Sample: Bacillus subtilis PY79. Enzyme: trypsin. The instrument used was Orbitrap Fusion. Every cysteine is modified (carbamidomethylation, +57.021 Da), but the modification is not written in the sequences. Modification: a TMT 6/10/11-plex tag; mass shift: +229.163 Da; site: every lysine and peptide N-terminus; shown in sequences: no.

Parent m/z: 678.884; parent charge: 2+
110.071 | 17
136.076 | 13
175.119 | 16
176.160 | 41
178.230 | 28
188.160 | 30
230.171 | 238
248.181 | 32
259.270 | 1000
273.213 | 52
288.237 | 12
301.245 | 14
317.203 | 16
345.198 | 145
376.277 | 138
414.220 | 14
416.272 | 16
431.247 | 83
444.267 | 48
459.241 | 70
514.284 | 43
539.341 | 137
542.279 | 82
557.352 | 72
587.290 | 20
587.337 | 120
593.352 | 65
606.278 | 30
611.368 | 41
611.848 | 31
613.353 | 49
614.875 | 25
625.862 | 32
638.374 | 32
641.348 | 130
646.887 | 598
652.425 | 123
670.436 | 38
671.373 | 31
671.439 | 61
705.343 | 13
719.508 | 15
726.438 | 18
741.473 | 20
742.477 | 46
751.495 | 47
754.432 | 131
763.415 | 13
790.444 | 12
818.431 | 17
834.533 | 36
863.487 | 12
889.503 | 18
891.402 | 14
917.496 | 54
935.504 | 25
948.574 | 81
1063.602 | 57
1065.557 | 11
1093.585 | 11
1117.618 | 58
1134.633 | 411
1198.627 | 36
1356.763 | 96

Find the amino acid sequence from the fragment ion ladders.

A precursor at m/z 678.884 with charge 2+ means a neutral mass of 1355.753 Da.

The y ladder begins at 19.018 (water plus a proton) and is read from the C-terminus:
y1 376.277: +357.259 = K(+229.16)
y2 539.341: +163.064 = Y
y3 652.425: +113.084 = L/I
y4 751.495: +99.070 = V
Step from the final y ion to the whole peptide (MH+): 605.27 = a gap (residues unknown)

Series: b; read from: N-terminus; start: a proton (1.007):
b1 345.198: +344.191 = D with the terminal +229.16
b2 459.241: +114.043 = N
b3 606.278: +147.037 = M(+15.99)
b4 705.343: +99.065 = V
b5 818.431: +113.088 = L/I
From the last b ion up to MH+ less water: 520.32 = possibly K(+229.16) + Y

The peptide assignment is DNM(ox)VLYK, for which the calculated mass is 1355.752 Da. Telling L from I takes more than these masses.

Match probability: 0.99
Fragment ions: [(136.076, "Imm-Y"), (230.171, "tag ion"), (317.203, "a1"), (345.198, "b1"), (376.277, "y1"), (431.247, "a2"), (459.241, "b2"), (539.341, "y2"), (542.279, "b3-CH4SO"), (606.278, "b3"), (641.348, "b4-CH4SO"), (646.887, "precursor-CH4SO++"), (652.425, "y3"), (705.343, "b4"), (751.495, "y4"), (754.432, "b5-CH4SO"), (818.431, "b5"), (834.533, "y5-CH4SO"), (917.496, "b6-CH4SO"), (948.574, "y6-CH4SO"), (1356.763, "precursor")]